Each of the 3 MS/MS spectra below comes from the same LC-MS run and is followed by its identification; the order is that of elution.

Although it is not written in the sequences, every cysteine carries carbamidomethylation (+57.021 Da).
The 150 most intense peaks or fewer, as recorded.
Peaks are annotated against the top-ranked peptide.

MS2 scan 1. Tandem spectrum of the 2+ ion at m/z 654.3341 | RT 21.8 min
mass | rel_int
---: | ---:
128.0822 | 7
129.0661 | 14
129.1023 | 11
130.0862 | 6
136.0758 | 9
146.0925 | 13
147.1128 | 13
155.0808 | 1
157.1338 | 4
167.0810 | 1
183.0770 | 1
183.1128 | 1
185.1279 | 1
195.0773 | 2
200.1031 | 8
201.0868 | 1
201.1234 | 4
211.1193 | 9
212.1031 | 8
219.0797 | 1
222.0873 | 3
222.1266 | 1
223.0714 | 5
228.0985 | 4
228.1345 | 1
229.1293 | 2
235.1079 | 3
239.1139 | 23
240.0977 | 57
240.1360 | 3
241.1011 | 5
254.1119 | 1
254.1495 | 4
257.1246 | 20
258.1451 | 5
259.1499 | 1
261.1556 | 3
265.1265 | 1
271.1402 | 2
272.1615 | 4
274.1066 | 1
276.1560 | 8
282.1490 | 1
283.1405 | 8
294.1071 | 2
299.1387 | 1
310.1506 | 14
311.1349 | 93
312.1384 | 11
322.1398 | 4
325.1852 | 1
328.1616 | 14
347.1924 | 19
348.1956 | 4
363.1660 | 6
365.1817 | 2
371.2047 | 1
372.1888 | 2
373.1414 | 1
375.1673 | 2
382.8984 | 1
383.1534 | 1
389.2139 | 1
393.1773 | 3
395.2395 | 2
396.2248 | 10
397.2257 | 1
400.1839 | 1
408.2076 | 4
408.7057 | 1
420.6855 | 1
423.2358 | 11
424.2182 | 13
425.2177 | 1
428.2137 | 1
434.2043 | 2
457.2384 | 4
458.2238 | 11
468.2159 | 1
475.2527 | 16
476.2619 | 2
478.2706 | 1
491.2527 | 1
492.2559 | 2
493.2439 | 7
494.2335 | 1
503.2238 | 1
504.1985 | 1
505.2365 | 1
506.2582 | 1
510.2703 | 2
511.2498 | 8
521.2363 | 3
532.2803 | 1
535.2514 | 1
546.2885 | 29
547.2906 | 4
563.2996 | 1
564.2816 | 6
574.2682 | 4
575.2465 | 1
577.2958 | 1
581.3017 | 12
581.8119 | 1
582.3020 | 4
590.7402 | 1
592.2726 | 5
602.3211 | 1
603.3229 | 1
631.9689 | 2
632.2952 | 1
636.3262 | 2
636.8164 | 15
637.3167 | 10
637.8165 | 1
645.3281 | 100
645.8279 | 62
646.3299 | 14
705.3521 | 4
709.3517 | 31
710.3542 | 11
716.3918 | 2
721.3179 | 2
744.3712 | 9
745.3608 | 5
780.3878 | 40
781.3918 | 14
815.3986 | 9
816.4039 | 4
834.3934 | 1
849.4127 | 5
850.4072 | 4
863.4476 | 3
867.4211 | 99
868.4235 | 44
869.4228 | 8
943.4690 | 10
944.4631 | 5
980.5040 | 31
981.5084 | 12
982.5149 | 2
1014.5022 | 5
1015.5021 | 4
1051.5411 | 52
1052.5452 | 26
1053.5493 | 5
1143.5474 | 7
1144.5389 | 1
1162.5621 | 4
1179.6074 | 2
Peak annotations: 147.1128 is y1, 276.1560 is y2, 347.1924 is y3, 475.2527 is y4, 546.2885 is y5, 709.3517 is y6, 780.3878 is y7, 867.4211 is y8, 980.5040 is y9, 1051.5411 is y10, 1179.6074 is y11, 257.1246 is b2, 328.1616 is b3, 129.1023 is y1-H2O, 130.0862 is y1-NH3, 258.1451 is y2-H2O, 457.2384 is y4-H2O, 458.2238 is y4-NH3, 849.4127 is y8-H2O, 239.1139 is b2-H2O, 240.0977 is b2-NH3, 310.1506 is b3-H2O, 311.1349 is b3-NH3, 423.2358 is b4-H2O, 424.2182 is b4-NH3, 510.2703 is b5-H2O, 511.2498 is b5-NH3, 581.3017 is b6-H2O, 744.3712 is b7-H2O, 815.3986 is b8-H2O, 943.4690 is b9-H2O, 1014.5022 is b10-H2O, 1143.5474 is b11-H2O, 229.1293 is a2, 645.3281 is prec-H2O++, 157.1338 is int AL-CO, 183.0770 is int AE-H2O, 183.1128 is int LS-H2O, 185.1279 is int AL, 200.1031 is int QA, 201.0868 is int AE, 201.1234 is int LS, 235.1079 is int AY, 254.1495 is int ALS-H2O, 271.1402 is int AQA, 272.1615 is int ALS, 322.1398 is int SAY, 363.1660 is int YAQ, 393.1773 is int SAYA, 400.1839 is int AQAE, 434.2043 is int AYAQ, 136.0758 is immonium Y, 241.1011 is b2-NH3 13C, 259.1499 is y2-H2O 13C, 312.1384 is b3-NH3 13C, 348.1956 is y3 13C, 425.2177 is b4-NH3 13C, 547.2906 is y5 13C, 582.3020 is b6-H2O 13C, 645.8279 is prec-H2O++ 13C, 646.3299 is prec-H2O++ 13C2, 710.3542 is y6 13C, 781.3918 is y7 13C, 816.4039 is b8-H2O 13C, 868.4235 is y8 13C, 869.4228 is y8 13C2, 981.5084 is y9 13C, 982.5149 is y9 13C2, 1015.5021 is b10-H2O 13C, 1052.5452 is y10 13C, 1053.5493 is y10 13C2
ID: QQALSAYAQAEK, probability 0.99
From protein: Tetratricopeptide repeat protein 5 (TTC5, Q8N0Z6) | Protein positions: 204-215 | Order not fixed by the main ion series: none

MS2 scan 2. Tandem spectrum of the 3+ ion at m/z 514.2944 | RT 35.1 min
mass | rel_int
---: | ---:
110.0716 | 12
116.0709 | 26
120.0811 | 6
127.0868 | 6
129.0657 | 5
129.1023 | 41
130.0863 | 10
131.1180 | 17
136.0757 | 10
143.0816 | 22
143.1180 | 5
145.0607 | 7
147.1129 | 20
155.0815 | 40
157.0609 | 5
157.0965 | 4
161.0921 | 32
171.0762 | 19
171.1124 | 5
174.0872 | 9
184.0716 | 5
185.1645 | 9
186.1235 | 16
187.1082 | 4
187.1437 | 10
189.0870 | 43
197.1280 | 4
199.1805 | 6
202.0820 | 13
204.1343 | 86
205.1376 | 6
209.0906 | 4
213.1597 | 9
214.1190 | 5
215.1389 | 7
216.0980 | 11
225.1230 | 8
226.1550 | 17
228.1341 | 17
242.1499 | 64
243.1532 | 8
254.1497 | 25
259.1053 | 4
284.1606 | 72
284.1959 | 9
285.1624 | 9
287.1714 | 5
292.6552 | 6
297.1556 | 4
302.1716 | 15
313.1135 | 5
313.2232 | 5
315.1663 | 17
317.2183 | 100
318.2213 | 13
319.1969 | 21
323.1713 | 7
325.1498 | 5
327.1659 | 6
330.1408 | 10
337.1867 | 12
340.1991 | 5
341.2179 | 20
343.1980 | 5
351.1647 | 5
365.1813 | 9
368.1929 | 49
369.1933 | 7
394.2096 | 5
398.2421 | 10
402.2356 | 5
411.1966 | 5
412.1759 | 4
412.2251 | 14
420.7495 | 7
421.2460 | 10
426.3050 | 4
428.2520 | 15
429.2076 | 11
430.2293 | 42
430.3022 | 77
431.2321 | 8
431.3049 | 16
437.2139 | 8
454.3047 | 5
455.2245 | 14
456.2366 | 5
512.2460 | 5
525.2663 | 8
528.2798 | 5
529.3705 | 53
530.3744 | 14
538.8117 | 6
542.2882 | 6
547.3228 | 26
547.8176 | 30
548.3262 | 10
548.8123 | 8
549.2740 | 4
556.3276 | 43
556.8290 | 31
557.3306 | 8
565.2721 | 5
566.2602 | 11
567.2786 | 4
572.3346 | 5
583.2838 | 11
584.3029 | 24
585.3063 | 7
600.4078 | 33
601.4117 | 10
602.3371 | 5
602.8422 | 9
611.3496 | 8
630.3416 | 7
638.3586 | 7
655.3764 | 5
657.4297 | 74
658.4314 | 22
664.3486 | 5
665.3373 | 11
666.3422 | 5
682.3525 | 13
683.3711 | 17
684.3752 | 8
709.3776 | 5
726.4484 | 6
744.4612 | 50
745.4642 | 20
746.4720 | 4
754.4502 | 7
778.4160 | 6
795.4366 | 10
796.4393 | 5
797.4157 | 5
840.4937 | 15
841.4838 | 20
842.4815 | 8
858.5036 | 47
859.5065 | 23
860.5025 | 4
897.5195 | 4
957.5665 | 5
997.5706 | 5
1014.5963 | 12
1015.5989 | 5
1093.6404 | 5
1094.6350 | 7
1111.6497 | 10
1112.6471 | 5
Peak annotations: 147.1129 is y1, 204.1343 is y2, 317.2183 is y3, 430.3022 is y4, 529.3705 is y5, 600.4078 is y6, 657.4297 is y7, 744.4612 is y8, 858.5036 is y9, 957.5665 is y10, 1014.5963 is y11, 1111.6497 is y12, 556.3276 is y12++, 189.0870 is b2, 302.1716 is b3, 430.2293 is b4, 584.3029 is b6, 683.3711 is b7, 797.4157 is b8, 129.1023 is y1-H2O, 130.0863 is y1-NH3, 186.1235 is y2-H2O, 187.1082 is y2-NH3, 726.4484 is y8-H2O, 840.4937 is y9-H2O, 841.4838 is y9-NH3, 420.7495 is y9-H2O++, 421.2460 is y9-NH3++, 997.5706 is y11-NH3, 1093.6404 is y12-H2O, 547.3228 is y12-H2O++, 547.8176 is y12-NH3++, 611.3496 is y13-H2O++, 171.0762 is b2-H2O, 284.1606 is b3-H2O, 567.2786 is b6-NH3, 161.0921 is a2, 402.2356 is a4, 655.3764 is a7, 127.0868 is int PG-CO, 129.0657 is int GA, 143.1180 is int AV-CO, 145.0607 is int SG, 155.0815 is int PG, 157.0965 is int GV, 171.1124 is int AV, 174.0872 is int NS-CO, 184.0716 is int NS-H2O, 185.1645 is int VI-CO, 187.1437 is int TL-CO, 197.1280 is int TL-H2O, 202.0820 is int NS, 213.1597 is int VI, 214.1190 is int VN, 215.1389 is int TL, 216.0980 is int SGA, 228.1341 is int GAV, 242.1499 is int LQ, 254.1497 is int PGV, 259.1053 is int NSG, 284.1959 is int AVI, 315.1663 is int SGAV, 330.1408 is int NSGA, 341.2179 is int GAVI, 343.1980 is int TLQ, 368.1929 is int PGVN, 455.2245 is int PGVNS, 512.2460 is int PGVNSG, 205.1376 is y2 13C, 243.1532 is int LQ 13C, 285.1624 is b3-H2O 13C, 318.2213 is y3 13C, 369.1933 is int PGVN 13C, 431.2321 is b4 13C, 431.3049 is y4 13C, 530.3744 is y5 13C, 556.8290 is y12++ 13C, 557.3306 is y12++ 13C2, 585.3063 is b6 13C, 601.4117 is y6 13C, 658.4314 is y7 13C, 684.3752 is b7 13C, 745.4642 is y8 13C, 746.4720 is y8 13C2, 842.4815 is y9-NH3 13C, 859.5065 is y9 13C, 860.5025 is y9 13C2, 1015.5989 is y11 13C, 1094.6350 is y12-H2O 13C, 1112.6471 is y12 13C
ID: STLQPGVNSGAVILGK, probability 0.99
From protein: Tetratricopeptide repeat protein 5 (TTC5, Q8N0Z6) | Protein positions: 325-340 | Order not fixed by the main ion series: S1-T2

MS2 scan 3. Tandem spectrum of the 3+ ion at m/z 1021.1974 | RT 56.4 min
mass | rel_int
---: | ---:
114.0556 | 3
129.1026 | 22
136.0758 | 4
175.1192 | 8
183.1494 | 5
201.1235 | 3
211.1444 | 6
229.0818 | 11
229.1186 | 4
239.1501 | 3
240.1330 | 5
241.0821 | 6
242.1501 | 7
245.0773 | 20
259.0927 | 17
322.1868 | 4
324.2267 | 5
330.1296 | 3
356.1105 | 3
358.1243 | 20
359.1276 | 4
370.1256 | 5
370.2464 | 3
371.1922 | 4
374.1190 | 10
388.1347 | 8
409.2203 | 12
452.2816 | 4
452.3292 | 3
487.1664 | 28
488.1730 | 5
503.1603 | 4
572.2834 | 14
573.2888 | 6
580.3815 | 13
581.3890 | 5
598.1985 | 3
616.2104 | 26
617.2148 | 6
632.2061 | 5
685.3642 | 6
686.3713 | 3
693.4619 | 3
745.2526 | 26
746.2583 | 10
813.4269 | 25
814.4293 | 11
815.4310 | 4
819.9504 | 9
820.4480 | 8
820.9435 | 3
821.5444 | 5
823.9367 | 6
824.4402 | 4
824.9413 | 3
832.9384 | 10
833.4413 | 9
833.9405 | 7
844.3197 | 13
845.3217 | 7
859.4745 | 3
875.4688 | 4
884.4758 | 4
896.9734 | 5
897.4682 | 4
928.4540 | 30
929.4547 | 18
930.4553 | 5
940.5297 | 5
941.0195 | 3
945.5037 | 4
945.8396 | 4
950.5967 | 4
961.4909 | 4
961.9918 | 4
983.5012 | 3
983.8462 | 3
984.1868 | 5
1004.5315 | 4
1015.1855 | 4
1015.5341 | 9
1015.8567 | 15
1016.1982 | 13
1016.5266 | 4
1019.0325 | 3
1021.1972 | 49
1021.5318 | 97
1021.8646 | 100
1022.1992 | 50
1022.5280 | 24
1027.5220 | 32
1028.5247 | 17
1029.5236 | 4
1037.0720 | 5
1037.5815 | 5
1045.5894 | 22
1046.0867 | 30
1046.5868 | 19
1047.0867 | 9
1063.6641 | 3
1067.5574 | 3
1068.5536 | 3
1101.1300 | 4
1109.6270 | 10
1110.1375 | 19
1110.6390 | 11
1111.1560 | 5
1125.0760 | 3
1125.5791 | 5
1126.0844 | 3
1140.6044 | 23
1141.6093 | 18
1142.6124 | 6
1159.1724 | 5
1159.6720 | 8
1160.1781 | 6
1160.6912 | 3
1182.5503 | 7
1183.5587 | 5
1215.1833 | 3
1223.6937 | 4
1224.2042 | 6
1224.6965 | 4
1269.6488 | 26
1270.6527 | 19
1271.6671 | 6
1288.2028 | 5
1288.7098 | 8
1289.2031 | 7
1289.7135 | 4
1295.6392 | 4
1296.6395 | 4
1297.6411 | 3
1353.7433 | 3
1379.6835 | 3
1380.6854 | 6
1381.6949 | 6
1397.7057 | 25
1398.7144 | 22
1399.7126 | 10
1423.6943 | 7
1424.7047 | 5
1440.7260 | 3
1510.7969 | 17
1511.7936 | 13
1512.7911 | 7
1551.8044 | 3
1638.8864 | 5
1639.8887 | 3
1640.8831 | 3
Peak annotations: 175.1192 is y1, 322.1868 is y2, 409.2203 is y3, 572.2834 is y4, 685.3642 is y5, 813.4269 is y6, 928.4540 is y7, 1027.5220 is y8, 1140.6044 is y9, 1269.6488 is y10, 1397.7057 is y11, 1510.7969 is y12, 1638.8864 is y13, 819.9504 is y13++, 940.5297 is y15++, 1045.5894 is y17++, 1109.6270 is y18++, 1159.1724 is y19++, 1223.6937 is y20++, 1288.2028 is y21++, 114.0556 is b1, 229.0818 is b2, 358.1243 is b3, 487.1664 is b4, 616.2104 is b5, 745.2526 is b6, 844.3197 is b7, 1182.5503 is b10, 1295.6392 is b11, 1423.6943 is b12, 1551.8044 is b13, 832.9384 is b14++, 896.9734 is b15++, 961.4909 is b16++, 1067.5574 is b18++, 1125.0760 is b19++, 1379.6835 is y11-H2O, 1380.6854 is y11-NH3, 875.4688 is y14-NH3++, 1037.0720 is y17-NH3++, 1101.1300 is y18-NH3++, 1215.1833 is y20-NH3++, 598.1985 is b5-H2O, 823.9367 is b14-H2O++, 330.1296 is a3, 1015.1855 is prec-H2O+++, 1015.5341 is prec-NH3+++, 1021.1972 is prec+++, 183.1494 is int PI-CO, 201.1235 is int EV-CO, 211.1444 is int PI, 229.1186 is int EV, 241.0821 is int EE-H2O, 242.1501 is int LQ, 245.0773 is int DE, 259.0927 is int EE, 324.2267 is int PIL, 356.1105 is int DEE-H2O, 370.1256 is int EEE-H2O, 370.2464 is int LQK, 371.1922 is int LQE, 374.1190 is int DEE, 388.1347 is int EEE, 503.1603 is int DEEE, 580.3815 is int PILQK, 693.4619 is int PILQKL, 136.0758 is immonium Y, 359.1276 is b3 13C, 488.1730 is b4 13C, 573.2888 is y4 13C, 581.3890 is int PILQK 13C, 617.2148 is b5 13C, 686.3713 is y5 13C, 746.2583 is b6 13C, 814.4293 is y6 13C, 815.4310 is y6 13C2, 820.4480 is y13++ 13C, 820.9435 is y13++ 13C2, 824.4402 is b14-H2O++ 13C, 824.9413 is b14-H2O++ 13C2, 833.4413 is b14++ 13C, 833.9405 is b14++ 13C2, 845.3217 is b7 13C, 897.4682 is b15++ 13C, 929.4547 is y7 13C, 930.4553 is y7 13C2, 961.9918 is b16++ 13C, 1021.5318 is prec+++ 13C, 1021.8646 is prec+++ 13C2, 1022.1992 is prec+++ 13C3, 1028.5247 is y8 13C, 1029.5236 is y8 13C2, 1037.5815 is y17-NH3++ 13C, 1046.0867 is y17++ 13C, 1046.5868 is y17++ 13C2, 1047.0867 is y17++ 13C3, 1110.1375 is y18++ 13C, 1110.6390 is y18++ 13C2, 1125.5791 is b19++ 13C, 1126.0844 is b19++ 13C2, 1141.6093 is y9 13C, 1142.6124 is y9 13C2, 1159.6720 is y19++ 13C, 1160.1781 is y19++ 13C2, 1183.5587 is b10 13C, 1224.2042 is y20++ 13C, 1224.6965 is y20++ 13C2, 1270.6527 is y10 13C, 1271.6671 is y10 13C2, 1288.7098 is y21++ 13C, 1289.2031 is y21++ 13C2, 1289.7135 is y21++ 13C3, 1296.6395 is b11 13C, 1297.6411 is b11 13C2, 1381.6949 is y11-NH3 13C, 1398.7144 is y11 13C, 1399.7126 is y11 13C2, 1424.7047 is b12 13C, 1511.7936 is y12 13C, 1512.7911 is y12 13C2, 1639.8887 is y13 13C, 1640.8831 is y13 13C2
ID: (ac)-ADEEEEVKPILQKLQELVDQLYSFR, probability 0.99
From protein: Tetratricopeptide repeat protein 5 (TTC5, Q8N0Z6) | Protein positions: 3-27 | Order not fixed by the main ion series: P9-I10

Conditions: Origin (species): Homo sapiens. The fragmentation method was HCD.